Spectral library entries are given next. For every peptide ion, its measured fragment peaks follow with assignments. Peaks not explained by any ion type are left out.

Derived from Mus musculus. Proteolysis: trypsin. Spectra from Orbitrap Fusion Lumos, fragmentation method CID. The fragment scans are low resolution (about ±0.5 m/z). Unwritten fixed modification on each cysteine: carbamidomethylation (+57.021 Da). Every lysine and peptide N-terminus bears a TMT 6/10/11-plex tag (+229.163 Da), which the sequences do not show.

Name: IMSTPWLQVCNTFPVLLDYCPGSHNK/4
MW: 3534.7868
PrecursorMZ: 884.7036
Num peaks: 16
643.25 12 b(9) 2+
644.17 23 b(4)-H2O
662.25 11 b(4)
663.26 5 b(4) 13C
865.44 100 y(13) 2+
868.33 2 y(6)
938.69 29 y(14) 2+
945.36 13 b(6)
946.42 9 b(6) 13C
989.34 13 y(15) 2+
1058.51 7 b(7)
1186.53 6 b(8)
1187.55 5 b(8) 13C
1239.77 3 y(19) 2+
1285.61 5 b(9)
1286.68 5 b(9) 13C
Est. probability: 0.99

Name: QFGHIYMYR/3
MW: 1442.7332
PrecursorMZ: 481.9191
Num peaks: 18
338.22 3 y(2)
350.32 100 b(4) 2+
358.26 4 b(1)
373.30 2 y(5) 2+
406.82 23 b(5) 2+
441.84 8 y(6) 2+
469.27 17 y(3)
475.99 6 precursor-H2O 3+
505.31 5 b(2)
553.86 4 b(7) 2+
562.28 38 b(3)
563.41 4 b(3) 13C
632.26 90 y(4)
633.27 14 y(4) 13C
699.30 29 b(4)
700.30 3 b(4) 13C
745.32 36 y(5)
746.48 7 y(5) 13C
Est. probability: 0.99

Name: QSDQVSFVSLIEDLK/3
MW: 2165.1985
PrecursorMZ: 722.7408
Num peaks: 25
376.30 38 y(1)
377.30 3 y(1) 13C
489.25 16 y(2)
560.83 23 b(8) 2+
586.29 3 y(3)-H2O
595.29 32 b(9)-H2O 2+
604.40 27 y(3) or b(9) 2+
651.84 100 b(10)-H2O 2+
660.77 31 b(10) 2+
733.34 30 y(4)
770.32 4 b(5)-NH3
787.21 10 b(5)
828.46 3 y(5)-H2O
839.31 20 b(13) 2+
846.35 19 y(5)
847.41 3 y(5) 13C
874.39 3 b(6)
896.09 54 b(14) 2+
959.68 2 y(6)
1021.39 5 b(7)
1046.54 3 y(7)
1120.54 15 b(8)
1121.55 3 b(8) 13C
1207.55 2 b(9)
1320.57 3 b(10)
Est. probability: 0.99

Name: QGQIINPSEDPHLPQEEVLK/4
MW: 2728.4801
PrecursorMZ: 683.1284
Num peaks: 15
376.27 57 y(1)
377.32 17 y(1) 13C
385.31 20 b(5) 2+
489.33 100 y(2)
490.44 38 y(2) 13C
543.29 18 b(3)
544.18 7 b(3) 13C
588.29 8 y(3)
616.78 70 y(14) 3+
656.35 46 b(4) or b(10) 2+
709.73 33 y(10) 2+
769.29 22 b(5)
883.37 21 b(6)
1007.17 10 b(16) 2+
1071.78 41 b(17) 2+ or y(7)
Est. probability: 0.99

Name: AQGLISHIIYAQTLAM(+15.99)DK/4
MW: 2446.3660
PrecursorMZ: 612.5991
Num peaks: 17
319.85 27 y(3) 2+
355.44 44 y(4) 2+
376.38 32 y(1)
491.32 61 y(2)
492.32 15 y(2) 13C
582.05 19 b(9) 2+
638.25 75 y(3)
639.30 21 y(3) 13C
663.52 16 b(10) 2+
698.84 10 b(11) 2+
709.29 57 y(4)
710.36 17 y(4) 13C
762.85 32 b(12) 2+
813.73 100 b(13) 2+
822.39 5 y(5)
870.33 47 b(14) 2+
905.90 51 b(15) 2+
Est. probability: 0.99